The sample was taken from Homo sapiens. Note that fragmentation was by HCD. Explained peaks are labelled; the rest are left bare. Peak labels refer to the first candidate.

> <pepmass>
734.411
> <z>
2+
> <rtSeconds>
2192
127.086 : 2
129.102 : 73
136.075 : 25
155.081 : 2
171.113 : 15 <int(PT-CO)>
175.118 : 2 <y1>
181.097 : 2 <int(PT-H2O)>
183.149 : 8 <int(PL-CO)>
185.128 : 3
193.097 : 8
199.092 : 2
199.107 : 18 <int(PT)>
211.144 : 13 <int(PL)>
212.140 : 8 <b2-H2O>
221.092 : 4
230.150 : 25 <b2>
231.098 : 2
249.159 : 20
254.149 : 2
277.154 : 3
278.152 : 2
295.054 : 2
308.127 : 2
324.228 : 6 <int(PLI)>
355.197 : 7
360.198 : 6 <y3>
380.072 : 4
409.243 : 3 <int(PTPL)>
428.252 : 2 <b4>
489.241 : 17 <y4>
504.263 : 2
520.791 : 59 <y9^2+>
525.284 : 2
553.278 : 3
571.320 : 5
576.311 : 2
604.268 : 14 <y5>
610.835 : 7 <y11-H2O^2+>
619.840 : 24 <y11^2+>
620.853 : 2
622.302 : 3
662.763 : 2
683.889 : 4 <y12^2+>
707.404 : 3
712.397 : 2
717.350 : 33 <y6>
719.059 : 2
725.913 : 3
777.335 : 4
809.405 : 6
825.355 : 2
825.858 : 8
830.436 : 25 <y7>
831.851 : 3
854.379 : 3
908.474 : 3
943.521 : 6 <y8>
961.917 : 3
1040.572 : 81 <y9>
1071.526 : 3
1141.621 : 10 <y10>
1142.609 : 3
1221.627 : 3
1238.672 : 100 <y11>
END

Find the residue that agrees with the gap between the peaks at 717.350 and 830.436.
The difference is 113.086, which corresponds to leucine or isoleucine (L/I), residue mass 113.084.

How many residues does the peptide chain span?
13 residues.

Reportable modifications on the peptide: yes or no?
No, there is none to report.

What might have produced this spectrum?
TKPTPLILDEQGR, 99%

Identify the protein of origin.
U4/U6 small nuclear ribonucleoprotein Prp3 (PRPF3, O43395), residues 251 to 263.